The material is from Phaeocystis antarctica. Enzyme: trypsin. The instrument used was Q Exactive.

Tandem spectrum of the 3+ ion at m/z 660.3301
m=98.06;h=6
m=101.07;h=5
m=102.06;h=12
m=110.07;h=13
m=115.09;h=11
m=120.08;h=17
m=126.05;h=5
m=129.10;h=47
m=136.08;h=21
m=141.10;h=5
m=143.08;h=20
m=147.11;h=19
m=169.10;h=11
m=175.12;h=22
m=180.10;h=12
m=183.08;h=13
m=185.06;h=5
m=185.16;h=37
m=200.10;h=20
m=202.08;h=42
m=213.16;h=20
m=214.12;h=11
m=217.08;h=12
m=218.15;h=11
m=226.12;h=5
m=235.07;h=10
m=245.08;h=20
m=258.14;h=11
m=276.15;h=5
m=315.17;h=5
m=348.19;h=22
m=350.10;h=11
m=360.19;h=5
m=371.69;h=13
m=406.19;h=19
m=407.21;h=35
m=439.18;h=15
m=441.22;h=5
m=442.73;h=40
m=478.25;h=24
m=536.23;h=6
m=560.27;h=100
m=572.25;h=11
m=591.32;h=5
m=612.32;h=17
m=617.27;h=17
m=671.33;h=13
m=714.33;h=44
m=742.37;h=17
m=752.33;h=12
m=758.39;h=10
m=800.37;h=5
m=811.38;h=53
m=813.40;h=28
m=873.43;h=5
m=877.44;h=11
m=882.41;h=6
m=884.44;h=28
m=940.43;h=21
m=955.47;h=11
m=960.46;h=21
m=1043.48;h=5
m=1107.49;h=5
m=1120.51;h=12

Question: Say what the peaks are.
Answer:
m/z 147.11: y1 +K
m/z 276.15: y2 +E
m/z 617.27: y5 +PED
m/z 714.33: y6 +P
m/z 811.38: y7 +P
m/z 406.19: y7^2+
m/z 882.41: y8 +A
m/z 671.33: b7
m/z 742.37: b8 +A
m/z 371.69: b8^2+
m/z 813.40: b9 +A
m/z 407.21: b9^2+
m/z 884.44: b10 +A
m/z 442.73: b10^2+
m/z 955.47: b11 +A
m/z 478.25: b11^2+
m/z 129.10: y1-H2O
m/z 258.14: y2-H2O
m/z 214.12: int. AAA
m/z 439.18: int. PPED
m/z 536.23: int. PPPED
m/z 102.06: imm(E)

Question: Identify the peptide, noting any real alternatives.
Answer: KAAEAEAAAAAAAAPPPEDEK
ID confidence: 99%

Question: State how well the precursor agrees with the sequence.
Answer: Calculated m/z: 660.3287; error: +2.1 ppm.

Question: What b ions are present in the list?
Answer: b7, b8, b9, b10 and b11.

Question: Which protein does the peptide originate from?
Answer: RRM domain-containing protein (PANT1444_LOCUS19668, A0A7S0I2A3), residues 53 to 73.

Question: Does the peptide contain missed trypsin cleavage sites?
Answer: Missed sites: 1, after K1.